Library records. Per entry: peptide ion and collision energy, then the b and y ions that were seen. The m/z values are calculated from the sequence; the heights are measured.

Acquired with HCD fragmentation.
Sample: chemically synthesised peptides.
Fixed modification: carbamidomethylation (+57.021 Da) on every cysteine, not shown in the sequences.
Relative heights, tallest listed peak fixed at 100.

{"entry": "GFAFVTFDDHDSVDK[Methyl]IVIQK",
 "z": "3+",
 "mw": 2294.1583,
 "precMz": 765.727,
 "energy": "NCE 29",
 "peak_mz": [147.113, 205.097, 275.171, 276.134, 388.255, 423.203, 487.324, 522.271, 600.408, 648.370, 705.883, 742.519, 763.396, 836.931, 887.455, 936.989, 1010.523, 1011.004, 1043.646, 1046.042, 1158.673],
 "rel_int": [3, 35, 8, 45, 7, 13, 3, 3, 1, 7, 8, 4, 13, 28, 100, 65, 36, 35, 5, 25, 2],
 "label": ["y_1", "b_2", "y_2", "b_3", "y_3", "b_4", "y_4", "b_5", "y_5", "y_11²⁺", "y_12²⁺", "y_6", "y_13²⁺", "y_14²⁺", "y_15²⁺", "y_16²⁺", "y_17²⁺", "b_18²⁺", "y_9", "y_18²⁺", "y_10"]}

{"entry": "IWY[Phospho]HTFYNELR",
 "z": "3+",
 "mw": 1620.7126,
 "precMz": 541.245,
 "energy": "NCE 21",
 "peak_mz": [288.203, 300.171, 347.680, 391.157, 417.246, 464.691, 471.738, 531.289, 540.267, 546.223, 661.782, 667.766, 680.259, 694.352, 754.822, 841.420, 928.375, 942.468],
 "rel_int": [10, 11, 3, 5, 4, 9, 4, 13, 2, 2, 78, 7, 3, 19, 100, 5, 3, 2],
 "label": ["y_2", "b_2", "y_5²⁺", "b_5²⁺", "y_3", "b_6²⁺", "y_7²⁺", "y_4", "y_8²⁺", "b_7²⁺", "y_9²⁺", "b_9²⁺", "b_4", "y_5", "y_10²⁺", "y_6", "b_6", "y_7"]}

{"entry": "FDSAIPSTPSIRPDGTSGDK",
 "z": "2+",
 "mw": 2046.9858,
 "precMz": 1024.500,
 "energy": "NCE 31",
 "peak_mz": [147.113, 263.103, 319.161, 350.135, 406.193, 421.172, 534.256, 564.262, 615.310, 665.833, 709.350, 757.876, 776.342, 814.418, 819.388, 849.936, 893.453, 932.443, 1132.559, 1229.612, 1272.658, 1330.660, 1417.692, 1484.738, 1514.745, 1627.829],
 "rel_int": [2, 8, 1, 15, 2, 43, 13, 10, 4, 3, 2, 100, 3, 9, 1, 2, 11, 3, 1, 21, 2, 3, 5, 4, 80, 2],
 "label": ["y_1", "b_2", "y_3", "b_3", "y_4", "b_4", "b_5", "y_6", "y_12²⁺", "y_13²⁺", "y_14²⁺", "y_15²⁺", "y_8", "y_16²⁺", "b_8", "y_17²⁺", "y_18²⁺", "y_9", "y_11", "y_12", "b_12", "y_13", "y_14", "b_14", "y_15", "y_16"]}

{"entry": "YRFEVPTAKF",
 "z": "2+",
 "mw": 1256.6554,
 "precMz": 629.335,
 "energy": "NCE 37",
 "peak_mz": [166.086, 294.181, 320.172, 348.179, 365.218, 396.706, 466.266, 467.240, 563.319, 596.283, 695.351, 792.404, 893.452, 964.489, 1092.584],
 "rel_int": [9, 32, 13, 2, 5, 4, 2, 4, 5, 100, 90, 3, 39, 30, 3],
 "label": ["y_1", "y_2", "b_2", "b_5²⁺", "y_3", "b_6²⁺", "y_4", "b_3", "y_5", "b_4", "b_5", "b_6", "b_7", "b_8", "b_9"]}

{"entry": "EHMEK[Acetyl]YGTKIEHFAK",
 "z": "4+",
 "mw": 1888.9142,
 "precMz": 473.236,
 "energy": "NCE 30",
 "peak_mz": [147.113, 183.113, 218.150, 251.642, 267.109, 325.187, 340.148, 344.194, 349.152, 365.218, 372.706, 398.149, 398.549, 436.753, 455.250, 487.277, 498.265, 502.277, 509.242, 515.788, 527.192, 541.945, 581.943, 587.631, 597.319, 630.308, 631.320, 682.372, 694.829, 697.297, 744.404, 746.893, 763.359, 872.499, 973.547, 1030.568],
 "rel_int": [37, 4, 23, 8, 40, 2, 9, 11, 5, 30, 5, 21, 6, 19, 7, 18, 2, 18, 1, 100, 19, 18, 8, 4, 72, 5, 27, 13, 4, 31, 31, 15, 2, 8, 2, 4],
 "label": ["y_1", "y_3²⁺", "y_2", "y_4²⁺", "b_2", "y_8³⁺", "b_8³⁺", "y_9³⁺", "b_5²⁺", "y_3", "y_6²⁺", "b_3", "y_10³⁺", "y_7²⁺", "y_11³⁺", "y_8²⁺", "y_12³⁺", "y_4", "b_12³⁺", "y_9²⁺", "b_4", "y_13³⁺", "b_14³⁺", "y_14³⁺", "y_10²⁺", "b_10²⁺", "y_5", "y_11²⁺", "b_11²⁺", "b_5", "y_6", "y_12²⁺", "b_12²⁺", "y_7", "y_8", "y_9"]}

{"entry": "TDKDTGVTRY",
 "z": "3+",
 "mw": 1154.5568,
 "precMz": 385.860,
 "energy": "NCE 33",
 "peak_mz": [173.092, 182.081, 217.082, 338.182, 345.177, 439.230, 460.204, 470.248, 538.298, 595.320, 618.273, 696.367, 811.394],
 "rel_int": [3, 12, 5, 9, 4, 100, 7, 5, 20, 24, 13, 17, 22],
 "label": ["b_3²⁺", "y_1", "b_2", "y_2", "b_3", "y_3", "b_4", "y_8²⁺", "y_4", "y_5", "b_6", "y_6", "y_7"]}

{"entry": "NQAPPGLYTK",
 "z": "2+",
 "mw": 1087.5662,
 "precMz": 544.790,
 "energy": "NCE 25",
 "peak_mz": [243.109, 248.160, 314.146, 388.221, 411.224, 581.329, 678.382, 775.435, 846.472],
 "rel_int": [63, 1, 38, 11, 2, 1, 9, 100, 51],
 "label": ["b_2", "y_2", "b_3", "y_7²⁺", "y_3", "y_5", "y_6", "y_7", "y_8"]}

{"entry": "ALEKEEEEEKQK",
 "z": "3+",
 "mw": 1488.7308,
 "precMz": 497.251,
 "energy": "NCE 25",
 "peak_mz": [147.113, 185.128, 202.137, 266.658, 275.171, 314.171, 331.179, 395.701, 403.266, 415.201, 460.222, 479.722, 524.743, 532.309, 571.309, 588.791, 653.312, 661.352, 672.320, 700.351, 709.854, 790.394, 829.394, 958.436, 1048.479, 1087.479],
 "rel_int": [3, 19, 2, 6, 2, 2, 4, 8, 3, 2, 4, 1, 5, 5, 2, 18, 100, 5, 4, 6, 15, 1, 4, 2, 2, 1],
 "label": ["y_1", "b_2", "y_3²⁺", "y_4²⁺", "y_2", "b_3", "y_5²⁺", "y_6²⁺", "y_3", "b_7²⁺", "y_7²⁺", "b_8²⁺", "y_8²⁺", "y_4", "b_5", "y_9²⁺", "y_10²⁺", "y_5", "b_11²⁺", "b_6", "y_11²⁺", "y_6", "b_7", "b_8", "y_8", "b_9"]}

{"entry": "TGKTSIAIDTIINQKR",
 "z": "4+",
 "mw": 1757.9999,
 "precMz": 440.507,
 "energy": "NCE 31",
 "peak_mz": [159.076, 175.119, 273.161, 287.171, 303.214, 329.703, 367.552, 386.245, 388.219, 431.272, 436.769, 444.245, 475.251, 494.283, 545.315, 550.825, 586.343, 588.335, 658.399, 659.372, 771.484, 872.531, 887.483, 987.558],
 "rel_int": [3, 21, 3, 7, 9, 22, 2, 26, 5, 9, 42, 3, 24, 99, 67, 31, 20, 26, 100, 60, 24, 13, 1, 19],
 "label": ["b_2", "y_1", "y_4²⁺", "b_3", "y_2", "y_5²⁺", "y_9³⁺", "y_6²⁺", "b_4", "y_3", "y_7²⁺", "b_9²⁺", "b_5", "y_8²⁺", "y_4", "y_9²⁺", "y_10²⁺", "b_6", "y_5", "b_7", "y_6", "y_7", "b_9", "y_8"]}

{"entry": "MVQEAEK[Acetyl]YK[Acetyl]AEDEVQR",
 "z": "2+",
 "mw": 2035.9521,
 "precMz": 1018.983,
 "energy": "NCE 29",
 "peak_mz": [175.119, 231.116, 303.178, 359.175, 402.246, 488.217, 531.289, 559.254, 646.315, 675.338, 688.297, 775.358, 846.395, 858.403, 903.929, 1016.501, 1021.466, 1179.564, 1191.571, 1349.670, 1478.712, 1549.749, 1678.792, 1806.850],
 "rel_int": [17, 17, 23, 36, 19, 24, 36, 16, 36, 3, 13, 46, 100, 15, 1, 80, 8, 90, 5, 41, 32, 26, 13, 2],
 "label": ["y_1", "b_2", "y_2", "b_3", "y_3", "b_4", "y_4", "b_5", "y_5", "y_10²⁺", "b_6", "y_6", "y_7", "b_7", "y_14²⁺", "y_8", "b_8", "y_9", "b_9", "y_10", "y_11", "y_12", "y_13", "y_14"]}

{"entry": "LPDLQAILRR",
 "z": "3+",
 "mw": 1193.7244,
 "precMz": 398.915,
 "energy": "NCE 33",
 "peak_mz": [175.119, 326.171, 378.746, 435.288, 444.304, 492.801, 541.327, 628.425],
 "rel_int": [35, 8, 12, 86, 5, 100, 76, 9],
 "label": ["y_1", "b_3", "y_6²⁺", "y_7²⁺", "y_3", "y_8²⁺", "y_9²⁺", "y_5"]}

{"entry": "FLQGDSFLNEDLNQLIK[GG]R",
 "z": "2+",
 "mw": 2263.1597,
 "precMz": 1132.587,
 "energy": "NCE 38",
 "peak_mz": [175.119, 261.160, 389.218, 417.257, 446.240, 530.341, 561.267, 643.425, 648.299, 771.484, 795.367, 885.526, 998.611, 1113.637, 1242.680, 1356.723, 1469.807, 1616.875, 1703.907, 1818.934, 1875.956],
 "rel_int": [41, 24, 12, 50, 3, 35, 5, 29, 8, 23, 4, 44, 88, 60, 53, 100, 59, 20, 24, 6, 14],
 "label": ["y_1", "b_2", "b_3", "y_2", "b_4", "y_3", "b_5", "y_4", "b_6", "y_5", "b_7", "y_6", "y_7", "y_8", "y_9", "y_10", "y_11", "y_12", "y_13", "y_14", "y_15"]}